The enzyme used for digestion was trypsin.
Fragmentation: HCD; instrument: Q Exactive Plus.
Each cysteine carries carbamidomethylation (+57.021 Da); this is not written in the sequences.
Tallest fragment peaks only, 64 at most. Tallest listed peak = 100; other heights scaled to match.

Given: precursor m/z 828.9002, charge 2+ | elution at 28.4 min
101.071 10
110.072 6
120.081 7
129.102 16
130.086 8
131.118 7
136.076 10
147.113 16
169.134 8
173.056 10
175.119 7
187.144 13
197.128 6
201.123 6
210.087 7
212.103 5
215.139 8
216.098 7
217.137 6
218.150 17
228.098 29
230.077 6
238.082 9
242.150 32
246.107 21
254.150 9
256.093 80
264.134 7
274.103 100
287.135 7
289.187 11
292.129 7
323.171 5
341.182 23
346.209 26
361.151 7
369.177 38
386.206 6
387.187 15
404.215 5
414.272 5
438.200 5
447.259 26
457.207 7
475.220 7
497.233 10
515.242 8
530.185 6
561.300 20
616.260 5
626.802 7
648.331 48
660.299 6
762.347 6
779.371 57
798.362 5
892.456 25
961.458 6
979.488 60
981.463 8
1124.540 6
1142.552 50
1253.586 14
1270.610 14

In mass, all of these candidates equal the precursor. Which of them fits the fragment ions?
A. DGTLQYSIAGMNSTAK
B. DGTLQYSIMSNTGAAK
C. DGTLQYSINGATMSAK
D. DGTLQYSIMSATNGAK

Best fit: B

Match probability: 99%
Fragment assignments:
m/z 101.071: imm Q
m/z 129.102: y1-18
m/z 130.086: y1-17
m/z 136.076: imm Y
m/z 147.113: y1
m/z 173.056: b2
m/z 187.144: internal-TL-28
m/z 197.128: internal-TL-18
m/z 201.123: y2-17
m/z 215.139: internal-TL
m/z 216.098: internal-NT
m/z 218.150: y2
m/z 242.150: internal-LQ
m/z 246.107: a3
m/z 256.093: b3-18
m/z 264.134: internal-QY-28
m/z 274.103: b3
m/z 289.187: y3
m/z 292.129: internal-QY
m/z 346.209: y4
m/z 369.177: b4-18
m/z 387.187: b4
m/z 447.259: y5
m/z 497.233: b5-18
m/z 515.242: b5
m/z 561.300: y6
m/z 626.802: y12-18^2
m/z 648.331: y7
m/z 660.299: b6-18
m/z 762.347: y8-17
m/z 779.371: y8
m/z 892.456: y9
m/z 979.488: y10
m/z 1124.540: y11-18
m/z 1142.552: y11
m/z 1253.586: y12-17
m/z 1270.610: y12